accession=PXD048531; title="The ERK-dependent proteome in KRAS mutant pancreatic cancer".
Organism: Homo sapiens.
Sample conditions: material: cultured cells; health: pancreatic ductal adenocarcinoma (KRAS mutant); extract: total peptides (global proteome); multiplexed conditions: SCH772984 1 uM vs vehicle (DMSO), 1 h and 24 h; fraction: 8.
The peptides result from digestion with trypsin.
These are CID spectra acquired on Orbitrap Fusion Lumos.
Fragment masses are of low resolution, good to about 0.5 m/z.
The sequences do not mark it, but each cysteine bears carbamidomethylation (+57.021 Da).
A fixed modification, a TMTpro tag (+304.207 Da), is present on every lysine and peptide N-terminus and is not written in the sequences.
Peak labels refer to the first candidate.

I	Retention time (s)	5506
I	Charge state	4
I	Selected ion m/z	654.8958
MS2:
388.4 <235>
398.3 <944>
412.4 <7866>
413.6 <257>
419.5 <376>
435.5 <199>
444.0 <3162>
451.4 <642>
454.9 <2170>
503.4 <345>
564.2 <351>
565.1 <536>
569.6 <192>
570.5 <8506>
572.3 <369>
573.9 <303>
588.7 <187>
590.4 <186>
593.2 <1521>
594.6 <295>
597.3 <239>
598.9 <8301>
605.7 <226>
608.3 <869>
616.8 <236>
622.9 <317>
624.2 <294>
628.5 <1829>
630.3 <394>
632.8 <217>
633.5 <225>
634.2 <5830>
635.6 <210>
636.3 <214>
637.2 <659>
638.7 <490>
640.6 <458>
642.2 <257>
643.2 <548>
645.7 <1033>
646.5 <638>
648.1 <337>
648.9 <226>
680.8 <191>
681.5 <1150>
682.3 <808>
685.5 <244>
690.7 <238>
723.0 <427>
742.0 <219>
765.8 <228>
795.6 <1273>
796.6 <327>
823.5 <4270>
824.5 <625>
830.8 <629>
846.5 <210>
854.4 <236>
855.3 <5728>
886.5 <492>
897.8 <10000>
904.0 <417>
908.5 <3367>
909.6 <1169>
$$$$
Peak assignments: 398.3 b4(2+), 412.4 y4(2+), 451.4 y1, 570.5 y9(3+), 608.3 y10(3+), 628.5 y5(2+), 681.5 b9(2+), 795.6 b4, 796.6 b4+i, 823.5 y4, 824.5 y4+i, 855.3 y9(2+), 897.8 b10(2+), 908.5 b5, 909.6 b5+i
Leading candidate: YTIIIPENLKPQM[+15.9949]K
P(correct): 99%
Alternative assignments: nothing close
Molecular formula: C102[13C]21H205N21[15N]6O31S | Monoisotopic mass: 2615.5542 Da | Precursor mass error: -0.0 ppm | Matched intensity: 57% | Cleavages seen: 5 of 13 | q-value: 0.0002 | Source protein: Cytoplasmic aconitate hydratase (ACO1, P21399) | Location: 835-848 | Organism: Homo sapiens | Precursor neutral mass: 2615.554 Da | Order not shown by the fragments: Y1-I4, P6-L9, P11-M13